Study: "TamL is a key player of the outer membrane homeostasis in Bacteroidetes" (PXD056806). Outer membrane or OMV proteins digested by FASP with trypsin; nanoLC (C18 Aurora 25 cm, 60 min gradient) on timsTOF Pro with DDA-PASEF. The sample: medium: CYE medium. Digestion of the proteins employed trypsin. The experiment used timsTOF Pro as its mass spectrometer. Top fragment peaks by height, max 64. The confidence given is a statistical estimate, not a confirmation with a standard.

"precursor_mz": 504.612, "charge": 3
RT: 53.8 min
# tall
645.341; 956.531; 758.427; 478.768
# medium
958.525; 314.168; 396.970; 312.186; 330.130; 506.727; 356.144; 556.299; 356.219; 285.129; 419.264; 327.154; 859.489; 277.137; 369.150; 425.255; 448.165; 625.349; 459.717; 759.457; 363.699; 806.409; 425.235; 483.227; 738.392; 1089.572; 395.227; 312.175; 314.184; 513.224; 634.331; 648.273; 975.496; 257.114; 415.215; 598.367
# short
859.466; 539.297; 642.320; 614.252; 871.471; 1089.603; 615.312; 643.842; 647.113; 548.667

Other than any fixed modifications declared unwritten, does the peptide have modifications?
Modifications to report: none.

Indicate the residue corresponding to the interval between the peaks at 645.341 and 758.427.
The step is 113.086; leucine or isoleucine (L/I) has residue mass 113.084 and matches it.

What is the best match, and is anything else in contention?
ILEAEPTIGYIHR
Posterior probability: 99%

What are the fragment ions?
312.175	y2
314.168	internal LEA
330.130	internal EAE
356.219	b3
425.255	y3
478.768	y8(2+)
556.299	b5
634.331	y11-H2O(2+)
645.341	y5
758.427	y6
859.489	y7
956.531	y8